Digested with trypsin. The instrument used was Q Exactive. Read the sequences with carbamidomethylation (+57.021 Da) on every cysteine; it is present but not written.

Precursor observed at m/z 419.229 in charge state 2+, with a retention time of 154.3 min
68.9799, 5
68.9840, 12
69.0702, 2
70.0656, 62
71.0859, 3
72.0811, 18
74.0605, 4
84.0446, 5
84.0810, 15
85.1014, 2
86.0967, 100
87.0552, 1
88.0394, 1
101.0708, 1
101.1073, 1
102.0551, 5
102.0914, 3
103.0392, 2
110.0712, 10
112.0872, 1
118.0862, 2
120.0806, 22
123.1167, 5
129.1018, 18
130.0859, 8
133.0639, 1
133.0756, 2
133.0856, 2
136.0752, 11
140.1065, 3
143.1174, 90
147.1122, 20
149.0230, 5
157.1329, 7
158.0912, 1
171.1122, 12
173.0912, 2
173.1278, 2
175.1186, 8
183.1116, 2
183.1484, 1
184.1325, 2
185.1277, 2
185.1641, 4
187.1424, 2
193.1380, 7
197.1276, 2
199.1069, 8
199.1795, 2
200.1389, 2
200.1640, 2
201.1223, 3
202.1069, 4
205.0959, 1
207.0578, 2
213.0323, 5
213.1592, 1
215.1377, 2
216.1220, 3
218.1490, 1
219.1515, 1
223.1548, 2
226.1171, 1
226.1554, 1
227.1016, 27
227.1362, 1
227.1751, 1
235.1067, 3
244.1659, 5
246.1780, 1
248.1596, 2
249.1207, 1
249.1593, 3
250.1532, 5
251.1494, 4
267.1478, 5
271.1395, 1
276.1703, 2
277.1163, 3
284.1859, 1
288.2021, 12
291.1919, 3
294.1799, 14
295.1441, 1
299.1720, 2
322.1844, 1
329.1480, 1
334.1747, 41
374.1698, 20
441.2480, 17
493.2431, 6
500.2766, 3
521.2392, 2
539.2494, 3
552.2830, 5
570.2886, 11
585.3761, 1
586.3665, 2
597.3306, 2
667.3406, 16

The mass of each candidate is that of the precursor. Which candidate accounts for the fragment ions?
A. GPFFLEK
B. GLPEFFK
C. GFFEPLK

GLPEFFK, listed as B. b and y ions with a match: 1 for A, 7 for B and 2 for C.

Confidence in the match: good
Annotation:
147.1122 → y1+
294.1799 → y2+
441.2480 → y3+
570.2886 → y4+
667.3406 → y5+
334.1747 → y5++
171.1122 → b2+
129.1018 → y1-H2O+
130.0859 → y1-NH3+
276.1703 → y2-H2O+
552.2830 → y4-H2O+
250.1532 → b3-H2O+
143.1174 → a2+
199.1069 → int. PE-CO
227.1016 → int. PE
249.1207 → int. EF-CO
267.1478 → int. FF-CO
277.1163 → int. EF
295.1441 → int. FF
374.1698 → int. PEF
521.2392 → int. PEFF
70.0656 → immonium P
84.0446 → immonium E-H2O
84.0810 → immonium K-NH3
86.0967 → immonium L/I
101.1073 → immonium K
102.0551 → immonium E
120.0806 → immonium F